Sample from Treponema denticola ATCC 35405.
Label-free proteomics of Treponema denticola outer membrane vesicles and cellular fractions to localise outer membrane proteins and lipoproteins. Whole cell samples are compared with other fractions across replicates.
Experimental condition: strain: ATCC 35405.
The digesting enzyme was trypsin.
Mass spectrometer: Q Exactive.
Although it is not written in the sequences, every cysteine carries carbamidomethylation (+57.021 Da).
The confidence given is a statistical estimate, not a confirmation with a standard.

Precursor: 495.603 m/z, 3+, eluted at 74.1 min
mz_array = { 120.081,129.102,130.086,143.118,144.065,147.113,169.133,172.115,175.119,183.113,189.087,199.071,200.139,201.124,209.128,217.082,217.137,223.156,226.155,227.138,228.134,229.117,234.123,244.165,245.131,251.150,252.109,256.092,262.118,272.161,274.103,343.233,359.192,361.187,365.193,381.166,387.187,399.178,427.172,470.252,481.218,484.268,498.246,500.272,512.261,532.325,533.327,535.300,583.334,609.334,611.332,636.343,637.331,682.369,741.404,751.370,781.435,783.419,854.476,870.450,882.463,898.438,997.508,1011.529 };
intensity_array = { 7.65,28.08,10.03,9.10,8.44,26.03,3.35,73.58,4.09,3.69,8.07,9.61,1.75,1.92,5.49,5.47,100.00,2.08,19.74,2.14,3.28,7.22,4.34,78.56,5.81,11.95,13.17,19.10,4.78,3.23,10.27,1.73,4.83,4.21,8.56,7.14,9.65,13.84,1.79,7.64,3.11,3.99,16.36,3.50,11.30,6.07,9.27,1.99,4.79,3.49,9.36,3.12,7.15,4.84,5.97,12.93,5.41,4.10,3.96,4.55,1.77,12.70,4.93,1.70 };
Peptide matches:
  MIDTGILHNFVPK (near certain, 99%)
Formula: C68H109N17O18S; Calculated mass: 1483.7857 Da; Cleavages seen: 5 of 12; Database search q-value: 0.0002; Source protein: Lipoprotein (TDE_0186, Q73RA5); Organism: Treponema denticola; Order not fixed by the main ion series: M1-I2, D3-L7, H8-F10
Annotated peaks:
F immonium	120.081
y1-H2O	129.102
y1-NH3	130.086
y1	147.113
a2	217.137
y2-H2O	226.155
y2-NH3	227.138
y2	244.165
b2	245.131
DTG-H2O internal	256.092
TGI internal	272.161
DTG internal	274.103
y3	343.233
NFV internal	361.187
LHN internal	365.193
IDTG internal	387.187
HNF internal	399.178
HNFV internal	498.246
LHNF internal	512.261
y6	741.404